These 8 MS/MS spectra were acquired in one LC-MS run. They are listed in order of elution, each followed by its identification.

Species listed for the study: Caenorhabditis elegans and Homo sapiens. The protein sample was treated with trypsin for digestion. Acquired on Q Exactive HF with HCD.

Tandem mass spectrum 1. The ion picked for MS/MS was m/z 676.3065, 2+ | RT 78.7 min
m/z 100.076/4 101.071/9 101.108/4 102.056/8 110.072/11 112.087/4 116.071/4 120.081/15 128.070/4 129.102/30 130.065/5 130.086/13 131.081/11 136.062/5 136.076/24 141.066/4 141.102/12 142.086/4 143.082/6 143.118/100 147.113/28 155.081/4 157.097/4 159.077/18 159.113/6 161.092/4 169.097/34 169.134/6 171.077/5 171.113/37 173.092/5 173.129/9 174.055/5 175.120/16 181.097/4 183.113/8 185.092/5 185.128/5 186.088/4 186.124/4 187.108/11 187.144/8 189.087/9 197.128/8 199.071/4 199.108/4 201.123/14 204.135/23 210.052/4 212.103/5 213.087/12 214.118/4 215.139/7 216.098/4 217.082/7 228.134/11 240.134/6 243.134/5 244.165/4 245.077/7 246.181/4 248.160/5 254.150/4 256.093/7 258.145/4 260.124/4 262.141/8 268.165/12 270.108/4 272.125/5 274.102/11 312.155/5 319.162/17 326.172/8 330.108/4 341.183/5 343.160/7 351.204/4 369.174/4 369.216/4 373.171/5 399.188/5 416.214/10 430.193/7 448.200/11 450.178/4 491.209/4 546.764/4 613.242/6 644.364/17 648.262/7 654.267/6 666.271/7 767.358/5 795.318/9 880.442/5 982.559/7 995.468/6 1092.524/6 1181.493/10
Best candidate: AVGDTIEW[+31.9898]EDGK
Estimated confidence: good, 90%
Ions assigned: 147.113 (y1); 204.135 (y2); 319.162 (y3); 448.200 (y4); 666.271 (y5); 795.318 (y6); 1181.493 (y10); 171.113 (b2); 228.134 (b3); 343.160 (b4); 129.102 (y1-H2O); 130.086 (y1-NH3); 186.124 (y2-H2O); 187.108 (y2-NH3); 430.193 (y4-H2O); 648.262 (y5-H2O); 143.118 (a2); 256.093 (internal GDT-H2O); 272.125 (internal VGD); 274.102 (internal GDT); 373.171 (internal VGDT); 101.108 (K immonium); 102.056 (E immonium)

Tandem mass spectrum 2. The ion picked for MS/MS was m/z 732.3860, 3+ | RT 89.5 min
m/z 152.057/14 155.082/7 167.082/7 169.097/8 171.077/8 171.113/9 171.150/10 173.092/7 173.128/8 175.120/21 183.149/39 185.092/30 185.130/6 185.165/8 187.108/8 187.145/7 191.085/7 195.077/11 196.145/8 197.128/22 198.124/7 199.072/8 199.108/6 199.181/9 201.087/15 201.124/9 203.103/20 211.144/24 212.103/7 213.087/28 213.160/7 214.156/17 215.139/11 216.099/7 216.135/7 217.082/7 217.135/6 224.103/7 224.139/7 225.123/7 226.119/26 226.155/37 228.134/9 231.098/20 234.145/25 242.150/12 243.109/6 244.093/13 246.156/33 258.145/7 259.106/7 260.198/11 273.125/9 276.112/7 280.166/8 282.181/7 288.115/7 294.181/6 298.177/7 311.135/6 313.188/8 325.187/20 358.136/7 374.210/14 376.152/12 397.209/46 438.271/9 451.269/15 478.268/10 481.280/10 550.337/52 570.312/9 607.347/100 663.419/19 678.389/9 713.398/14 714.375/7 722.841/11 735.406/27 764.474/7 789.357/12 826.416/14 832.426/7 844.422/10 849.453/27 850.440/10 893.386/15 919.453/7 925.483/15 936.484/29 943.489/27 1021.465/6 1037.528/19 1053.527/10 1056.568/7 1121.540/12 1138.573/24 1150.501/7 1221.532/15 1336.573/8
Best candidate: ETYPKPQVITTSNGAPIYSK with an M+1 precursor
Estimated confidence: firm, 99%
Ions assigned: 234.145 (y2); 397.209 (y3); 199.108 (y3 2+); 607.347 (y5); 678.389 (y6); 735.406 (y7); 849.453 (y8); 936.484 (y9); 1037.528 (y10); 1138.573 (y11); 231.098 (b2); 844.422 (b7); 943.489 (b8); 1056.568 (b9); 216.135 (y2-H2O); 832.426 (y8-NH3); 919.453 (y9-NH3); 1121.540 (y11-NH3); 213.087 (b2-H2O); 376.152 (b3-H2O); 826.416 (b7-H2O); 925.483 (b8-H2O); 570.312 (b10-H2O 2+); 203.103 (a2); 226.119 (internal GAP); 243.109 (internal NGA); 259.106 (internal SNG); 282.181 (internal API); 325.187 (internal PQV); 374.210 (internal PIY); 438.271 (internal PQVI); 451.269 (internal PKPQ); 550.337 (internal PKPQV); 663.419 (internal PKPQVI)

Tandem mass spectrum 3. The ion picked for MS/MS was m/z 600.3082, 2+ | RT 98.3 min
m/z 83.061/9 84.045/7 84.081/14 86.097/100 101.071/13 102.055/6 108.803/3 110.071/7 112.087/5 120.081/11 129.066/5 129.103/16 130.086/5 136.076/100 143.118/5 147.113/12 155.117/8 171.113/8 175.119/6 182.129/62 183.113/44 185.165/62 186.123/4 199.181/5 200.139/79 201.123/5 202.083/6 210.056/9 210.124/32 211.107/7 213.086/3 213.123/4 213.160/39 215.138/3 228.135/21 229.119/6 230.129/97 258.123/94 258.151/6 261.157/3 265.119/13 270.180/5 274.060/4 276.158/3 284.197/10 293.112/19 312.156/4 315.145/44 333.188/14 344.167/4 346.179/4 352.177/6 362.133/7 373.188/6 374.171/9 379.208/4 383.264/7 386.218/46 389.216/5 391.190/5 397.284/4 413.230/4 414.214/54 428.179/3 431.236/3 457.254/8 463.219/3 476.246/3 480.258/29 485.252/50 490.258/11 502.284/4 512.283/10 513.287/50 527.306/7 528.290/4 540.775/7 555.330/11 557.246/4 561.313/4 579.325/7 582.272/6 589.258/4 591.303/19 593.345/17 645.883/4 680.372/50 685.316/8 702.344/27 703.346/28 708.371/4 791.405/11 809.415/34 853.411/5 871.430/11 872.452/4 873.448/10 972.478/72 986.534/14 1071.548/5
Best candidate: QVYESLFGRT
Estimated confidence: firm, 99%
Ions assigned: 333.188 (y3); 480.258 (y4); 593.345 (y5); 680.372 (y6); 809.415 (y7); 972.478 (y8); 1071.548 (y9); 228.135 (b2); 540.775 (b9 2+); 102.055 (y1-H2O); 791.405 (y7-H2O); 210.124 (b2-H2O); 211.107 (b2-NH3); 373.188 (b3-H2O); 374.171 (b3-NH3); 589.258 (b5-H2O); 702.344 (b6-H2O); 101.071 (a1); 200.139 (a2); 591.303 (precursor-H2O 2+); 84.045 (E-H2O immonium); 86.097 (L/I immonium); 112.087 (R-NH3 immonium); 120.081 (F immonium); 136.076 (Y immonium)

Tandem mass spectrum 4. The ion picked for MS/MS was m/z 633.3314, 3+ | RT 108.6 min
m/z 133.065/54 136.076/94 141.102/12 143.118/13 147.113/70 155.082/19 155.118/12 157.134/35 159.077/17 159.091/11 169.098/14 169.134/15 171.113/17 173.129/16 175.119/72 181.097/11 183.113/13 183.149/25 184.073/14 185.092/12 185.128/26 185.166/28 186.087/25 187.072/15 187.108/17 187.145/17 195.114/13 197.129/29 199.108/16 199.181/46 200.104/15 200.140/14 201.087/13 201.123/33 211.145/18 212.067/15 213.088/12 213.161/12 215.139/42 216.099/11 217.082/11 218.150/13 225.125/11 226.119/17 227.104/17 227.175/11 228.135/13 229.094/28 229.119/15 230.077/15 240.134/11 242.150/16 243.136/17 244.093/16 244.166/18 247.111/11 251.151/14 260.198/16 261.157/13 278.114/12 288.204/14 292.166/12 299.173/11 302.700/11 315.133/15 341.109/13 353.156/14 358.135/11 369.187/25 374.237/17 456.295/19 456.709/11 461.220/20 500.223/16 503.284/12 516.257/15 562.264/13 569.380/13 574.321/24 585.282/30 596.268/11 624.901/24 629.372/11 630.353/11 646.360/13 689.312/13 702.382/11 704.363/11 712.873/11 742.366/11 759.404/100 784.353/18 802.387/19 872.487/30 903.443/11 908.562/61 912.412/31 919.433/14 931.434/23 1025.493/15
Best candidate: YKEEYAQLIGQAENIK with an M+1 precursor
Estimated confidence: firm, 99%
Ions assigned: 147.113 (y1); 260.198 (y2); 374.237 (y3); 503.284 (y4); 574.321 (y5); 702.382 (y6); 759.404 (y7); 872.487 (y8); 292.166 (b2); 784.353 (b6); 912.412 (b7); 456.709 (b7 2+); 1025.493 (b8); 299.173 (internal IGQ); 315.133 (internal AEN); 136.076 (Y immonium)

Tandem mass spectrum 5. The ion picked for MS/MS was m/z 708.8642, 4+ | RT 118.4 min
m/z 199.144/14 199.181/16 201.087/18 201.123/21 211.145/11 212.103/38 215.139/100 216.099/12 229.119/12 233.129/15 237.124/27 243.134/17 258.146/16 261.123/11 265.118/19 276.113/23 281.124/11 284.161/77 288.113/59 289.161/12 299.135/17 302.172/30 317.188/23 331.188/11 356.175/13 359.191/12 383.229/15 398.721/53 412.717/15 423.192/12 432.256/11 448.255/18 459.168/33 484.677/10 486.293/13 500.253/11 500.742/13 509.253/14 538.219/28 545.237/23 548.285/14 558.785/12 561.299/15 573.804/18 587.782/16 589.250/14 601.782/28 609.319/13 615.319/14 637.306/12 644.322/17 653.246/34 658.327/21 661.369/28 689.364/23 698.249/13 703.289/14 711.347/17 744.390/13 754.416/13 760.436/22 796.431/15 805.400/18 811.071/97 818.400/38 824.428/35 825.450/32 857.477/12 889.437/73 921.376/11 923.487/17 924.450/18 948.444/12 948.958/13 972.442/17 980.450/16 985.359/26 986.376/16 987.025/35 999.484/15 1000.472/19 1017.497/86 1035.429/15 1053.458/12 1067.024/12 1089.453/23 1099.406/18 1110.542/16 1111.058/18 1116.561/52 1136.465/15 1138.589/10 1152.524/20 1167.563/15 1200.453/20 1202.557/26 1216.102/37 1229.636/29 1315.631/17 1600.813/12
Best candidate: TISVPNSC[+57.0215]PFKEEILVQAEQEREK with an M+1 precursor
Estimated confidence: firm, 99%
Ions assigned: 432.256 (y3); 561.299 (y4); 689.364 (y5); 818.400 (y6); 889.437 (y7); 1017.497 (y8); 509.253 (y8 2+); 1116.561 (y9); 558.785 (y9 2+); 1229.636 (y10); 615.319 (y10 2+); 448.255 (y11 3+); 1600.813 (y13); 987.025 (y16 2+); 1067.024 (y17 2+); 1110.542 (y18 2+); 1167.563 (y19 2+); 1216.102 (y20 2+); 811.071 (y20 3+); 215.139 (b2); 302.172 (b3); 258.146 (y2-H2O); 999.484 (y8-H2O); 1000.472 (y8-NH3); 500.253 (y8-H2O 2+); 500.742 (y8-NH3 2+); 284.161 (b3-H2O); 383.229 (b4-H2O); 281.124 (internal PNS-H2O); 299.135 (internal PNS); 459.168 (internal PNSC[+57.0215]); 703.289 (internal PNSC[+57.0215]PF); 744.390 (internal PFKEEI)

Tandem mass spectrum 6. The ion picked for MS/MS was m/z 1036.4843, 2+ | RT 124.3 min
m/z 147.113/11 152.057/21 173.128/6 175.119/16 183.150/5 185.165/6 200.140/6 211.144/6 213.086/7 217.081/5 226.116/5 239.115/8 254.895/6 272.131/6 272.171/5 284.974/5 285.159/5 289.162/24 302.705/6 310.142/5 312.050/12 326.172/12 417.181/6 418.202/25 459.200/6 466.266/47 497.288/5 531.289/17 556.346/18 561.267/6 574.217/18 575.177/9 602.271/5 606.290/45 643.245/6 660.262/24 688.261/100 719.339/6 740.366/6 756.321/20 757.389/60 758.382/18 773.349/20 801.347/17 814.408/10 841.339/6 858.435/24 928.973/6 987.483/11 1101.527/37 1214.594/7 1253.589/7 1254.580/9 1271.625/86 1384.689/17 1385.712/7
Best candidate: IPDPC[+47.9847]NIGLNETPEIENR
Estimated confidence: good, 85%
Alternative assignments: anything else (speculative, 15%)
Ions assigned: 175.119 (y1); 289.162 (y2); 418.202 (y3); 531.289 (y4); 757.389 (y6); 858.435 (y7); 987.483 (y8); 1101.527 (y9); 1214.594 (y10); 1271.625 (y11); 211.144 (b2); 326.172 (b3); 574.217 (b5); 688.261 (b6); 801.347 (b7); 740.366 (y6-NH3); 841.339 (b8-NH3); 183.150 (a2); 660.262 (a6); 773.349 (a7); 213.086 (internal PD); 285.159 (internal NIG); 310.142 (internal PDP); 575.177 (internal PDPC[+47.9847]N)

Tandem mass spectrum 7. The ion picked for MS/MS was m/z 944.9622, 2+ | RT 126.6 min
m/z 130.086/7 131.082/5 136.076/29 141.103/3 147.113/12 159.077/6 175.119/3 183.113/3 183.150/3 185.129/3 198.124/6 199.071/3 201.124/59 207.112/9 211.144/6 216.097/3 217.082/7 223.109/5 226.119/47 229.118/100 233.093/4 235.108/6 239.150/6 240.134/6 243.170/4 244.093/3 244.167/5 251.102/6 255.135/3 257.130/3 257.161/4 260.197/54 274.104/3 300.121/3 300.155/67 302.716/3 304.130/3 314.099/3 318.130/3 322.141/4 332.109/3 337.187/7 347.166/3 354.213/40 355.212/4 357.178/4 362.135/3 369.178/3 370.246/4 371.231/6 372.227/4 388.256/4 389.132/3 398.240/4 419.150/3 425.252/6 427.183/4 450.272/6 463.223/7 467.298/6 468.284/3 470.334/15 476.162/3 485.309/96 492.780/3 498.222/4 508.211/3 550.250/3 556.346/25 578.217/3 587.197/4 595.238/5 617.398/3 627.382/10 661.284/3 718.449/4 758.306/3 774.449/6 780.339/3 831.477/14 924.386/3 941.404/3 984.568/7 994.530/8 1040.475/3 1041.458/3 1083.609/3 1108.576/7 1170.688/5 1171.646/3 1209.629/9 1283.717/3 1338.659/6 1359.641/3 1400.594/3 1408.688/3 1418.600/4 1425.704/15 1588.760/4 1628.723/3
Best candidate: DLAYSETNYGFAAPQKI with an M+1 precursor
Estimated confidence: firm, 99%
Ions assigned: 260.197 (y2); 388.256 (y3); 485.309 (y4); 556.346 (y5); 627.382 (y6); 774.449 (y7); 831.477 (y8); 994.530 (y9); 1108.576 (y10); 1209.629 (y11); 1338.659 (y12); 1425.704 (y13); 1588.760 (y14); 229.118 (b2); 300.155 (b3); 463.223 (b4); 550.250 (b5); 780.339 (b7); 1628.723 (b15); 243.170 (y2-NH3); 370.246 (y3-H2O); 371.231 (y3-NH3); 467.298 (y4-H2O); 468.284 (y4-NH3); 1408.688 (y13-NH3); 661.284 (b6-H2O); 201.124 (a2); 185.129 (internal LA); 198.124 (internal PQ-CO); 199.071 (internal SE-H2O); 207.112 (internal AY-CO); 216.097 (internal TN); 217.082 (internal SE); 223.109 (internal YS-CO); 226.119 (internal PQ); 233.093 (internal YS-H2O); 235.108 (internal AY); 240.134 (internal AAP); 251.102 (internal YS); 257.161 (internal QK); 300.121 (internal SET-H2O); 304.130 (internal AYS-H2O); 318.130 (internal SET); 322.141 (internal AYS); 354.213 (internal PQK); 425.252 (internal APQK); 136.076 (Y immonium)

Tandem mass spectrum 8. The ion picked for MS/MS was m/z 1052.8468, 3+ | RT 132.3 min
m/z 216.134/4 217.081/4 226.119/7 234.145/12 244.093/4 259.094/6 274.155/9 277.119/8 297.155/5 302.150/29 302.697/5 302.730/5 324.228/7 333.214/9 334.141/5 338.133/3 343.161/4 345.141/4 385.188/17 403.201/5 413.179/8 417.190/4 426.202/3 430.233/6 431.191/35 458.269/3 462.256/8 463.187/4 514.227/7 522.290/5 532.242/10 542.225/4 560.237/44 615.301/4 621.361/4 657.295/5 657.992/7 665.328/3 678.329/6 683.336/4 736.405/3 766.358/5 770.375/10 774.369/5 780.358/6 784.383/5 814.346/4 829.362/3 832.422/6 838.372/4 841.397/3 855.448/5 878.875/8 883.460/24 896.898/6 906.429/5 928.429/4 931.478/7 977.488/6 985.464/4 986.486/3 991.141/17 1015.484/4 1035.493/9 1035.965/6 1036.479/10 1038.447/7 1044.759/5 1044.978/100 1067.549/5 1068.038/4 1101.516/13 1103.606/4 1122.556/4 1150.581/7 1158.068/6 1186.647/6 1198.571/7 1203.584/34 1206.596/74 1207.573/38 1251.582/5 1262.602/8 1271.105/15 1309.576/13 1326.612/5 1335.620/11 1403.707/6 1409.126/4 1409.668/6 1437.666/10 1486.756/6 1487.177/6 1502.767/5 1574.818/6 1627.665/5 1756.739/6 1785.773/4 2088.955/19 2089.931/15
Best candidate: IAPGFEEPLIPQAPRDDGTLAEC[+57.0215]SEEVSK with an M+1 precursor
Estimated confidence: firm, 99%
Ions assigned: 234.145 (y2); 333.214 (y3); 462.256 (y4); 678.329 (y6); 838.372 (y7); 1038.447 (y9); 1309.576 (y12); 896.898 (y16 2+); 2088.955 (y19); 1044.978 (y19 2+); 1101.516 (y20 2+); 1158.068 (y21 2+); 1206.596 (y22 2+); 1271.105 (y23 2+); 1335.620 (y24 2+); 1437.666 (y26 2+); 991.141 (y27 3+); 841.397 (b8); 216.134 (y2-H2O); 1035.965 (y19-H2O 2+); 1036.479 (y19-NH3 2+); 1262.602 (y23-NH3 2+); 1326.612 (y24-H2O 2+); 1150.581 (b22-H2O 2+); 226.119 (internal APG); 297.155 (internal PQA); 302.150 (internal PGF); 324.228 (internal PLI); 334.141 (internal GFE); 431.191 (internal PGFE); 560.237 (internal PGFEE)